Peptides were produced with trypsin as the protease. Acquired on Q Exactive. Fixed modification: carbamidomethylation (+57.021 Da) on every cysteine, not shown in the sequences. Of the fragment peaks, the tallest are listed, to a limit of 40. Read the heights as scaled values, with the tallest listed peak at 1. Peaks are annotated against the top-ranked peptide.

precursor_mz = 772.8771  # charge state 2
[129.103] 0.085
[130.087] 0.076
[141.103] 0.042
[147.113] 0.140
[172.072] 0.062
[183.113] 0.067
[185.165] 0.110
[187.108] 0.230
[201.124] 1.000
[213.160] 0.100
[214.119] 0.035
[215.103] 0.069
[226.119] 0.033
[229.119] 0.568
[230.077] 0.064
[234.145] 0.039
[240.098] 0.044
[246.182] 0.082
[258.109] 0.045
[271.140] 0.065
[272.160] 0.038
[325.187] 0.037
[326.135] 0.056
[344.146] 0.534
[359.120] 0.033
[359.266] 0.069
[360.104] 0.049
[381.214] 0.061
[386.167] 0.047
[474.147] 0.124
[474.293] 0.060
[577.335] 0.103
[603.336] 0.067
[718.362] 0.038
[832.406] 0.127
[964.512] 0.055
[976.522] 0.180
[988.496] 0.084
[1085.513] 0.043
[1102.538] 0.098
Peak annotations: 147.113 y1; 246.182 y2; 359.266 y3; 474.293 y4; 603.336 y5; 718.362 y6; 832.406 y7; 988.496 y9; 1102.538 y10; 229.119 b2; 344.146 b3; 129.103 y1-H2O; 130.087 y1-NH3; 1085.513 y10-NH3; 326.135 b3-H2O; 201.124 a2; 172.072 internal NG; 185.165 internal LV-CO; 187.108 internal DV-CO; 213.160 internal LV; 214.119 internal VN; 215.103 internal DV; 230.077 internal ND; 271.140 internal VNG; 359.120 internal NDE; 360.104 internal DED; 386.167 internal DVNG; 474.147 internal NDED
Peptide: DLDVNGVNDEDLVK (near certain)
Mods: none; Elemental formula: C64H105N17O27; Calculated mass: 1543.7366 Da; Error: +2.0 ppm; Intensity explained: 85%; Bonds covered: 11 of 13